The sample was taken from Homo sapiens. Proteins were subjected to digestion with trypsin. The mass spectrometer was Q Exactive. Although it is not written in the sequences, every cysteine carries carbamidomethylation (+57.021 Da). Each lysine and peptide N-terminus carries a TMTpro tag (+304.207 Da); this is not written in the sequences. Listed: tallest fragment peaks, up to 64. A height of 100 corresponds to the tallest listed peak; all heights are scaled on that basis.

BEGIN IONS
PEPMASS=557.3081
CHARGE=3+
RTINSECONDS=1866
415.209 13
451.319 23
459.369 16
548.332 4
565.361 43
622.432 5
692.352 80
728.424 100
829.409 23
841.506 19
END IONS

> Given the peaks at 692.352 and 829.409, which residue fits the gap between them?
The observed gap, 137.057, agrees with the residue mass of histidine (H), 137.059.

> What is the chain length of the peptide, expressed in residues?
9 amino acid residues.

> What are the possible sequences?
ENSGHIYNK
P(correct): 99%

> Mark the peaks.
  415.209 b5^2+
  451.319 y1
  548.332 y2-NH3
  565.361 y2
  692.352 b4
  728.424 y3
  829.409 b5
  841.506 y4

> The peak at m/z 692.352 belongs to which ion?
Identity of m/z 692.352: b4 - the first 4 residues (ENSG), charge 1+.

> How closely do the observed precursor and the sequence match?
The calculated m/z is 557.3100, so the error is -3.3 ppm.

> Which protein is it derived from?
Transmembrane protein 9B (TMEM9B, Q9NQ34), residues 51 to 59.

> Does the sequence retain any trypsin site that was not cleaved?
No, none.